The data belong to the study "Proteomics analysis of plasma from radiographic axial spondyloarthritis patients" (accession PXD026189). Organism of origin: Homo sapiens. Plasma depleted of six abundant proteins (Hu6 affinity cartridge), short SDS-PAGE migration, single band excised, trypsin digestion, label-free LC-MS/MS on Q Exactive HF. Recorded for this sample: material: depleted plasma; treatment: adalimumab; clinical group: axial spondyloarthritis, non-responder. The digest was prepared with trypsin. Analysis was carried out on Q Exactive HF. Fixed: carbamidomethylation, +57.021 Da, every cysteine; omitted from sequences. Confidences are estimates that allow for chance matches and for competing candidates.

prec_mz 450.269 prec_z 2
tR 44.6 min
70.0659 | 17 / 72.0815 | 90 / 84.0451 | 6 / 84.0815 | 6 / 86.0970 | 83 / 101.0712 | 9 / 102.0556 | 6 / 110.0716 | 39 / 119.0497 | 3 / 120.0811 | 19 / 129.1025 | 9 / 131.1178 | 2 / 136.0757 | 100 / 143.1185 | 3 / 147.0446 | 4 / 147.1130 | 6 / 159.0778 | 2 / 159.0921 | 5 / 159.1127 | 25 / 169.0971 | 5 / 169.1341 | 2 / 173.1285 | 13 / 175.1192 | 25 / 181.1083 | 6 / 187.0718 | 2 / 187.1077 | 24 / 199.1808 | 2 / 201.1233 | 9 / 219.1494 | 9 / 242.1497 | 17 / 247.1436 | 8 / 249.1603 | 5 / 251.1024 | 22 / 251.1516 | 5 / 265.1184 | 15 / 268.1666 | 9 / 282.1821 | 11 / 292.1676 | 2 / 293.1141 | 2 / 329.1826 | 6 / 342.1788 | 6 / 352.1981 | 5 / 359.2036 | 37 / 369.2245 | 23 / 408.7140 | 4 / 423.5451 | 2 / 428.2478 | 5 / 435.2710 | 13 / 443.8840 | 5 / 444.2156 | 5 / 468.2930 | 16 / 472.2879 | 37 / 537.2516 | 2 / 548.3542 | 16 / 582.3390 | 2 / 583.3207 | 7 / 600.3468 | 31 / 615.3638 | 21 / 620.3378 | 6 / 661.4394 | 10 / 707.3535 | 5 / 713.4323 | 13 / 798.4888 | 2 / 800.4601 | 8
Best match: VSIQLPSR [50%] or VSLQLPSR [50%]
The sequence fits with Ile and with Leu.
Observed mass: 898.523 Da
Explained peaks for the first candidate:
immonium P: 70.0659
immonium V: 72.0815
immonium Q-NH3: 84.0451
immonium L/I: 86.0970
immonium Q: 101.0712
a2: 159.1127
b2-H2O: 169.0971
internal SI-CO: 173.1285
y1: 175.1192
b2: 187.1077
internal SI: 201.1233
internal IQ: 242.1497
b3-H2O: 282.1821
internal SIQ: 329.1826
y3-NH3: 342.1788
y3: 359.2036
b4: 428.2478
y4: 472.2879
y5-H2O: 582.3390
y5-NH3: 583.3207
y5: 600.3468
y6: 713.4323
y7: 800.4601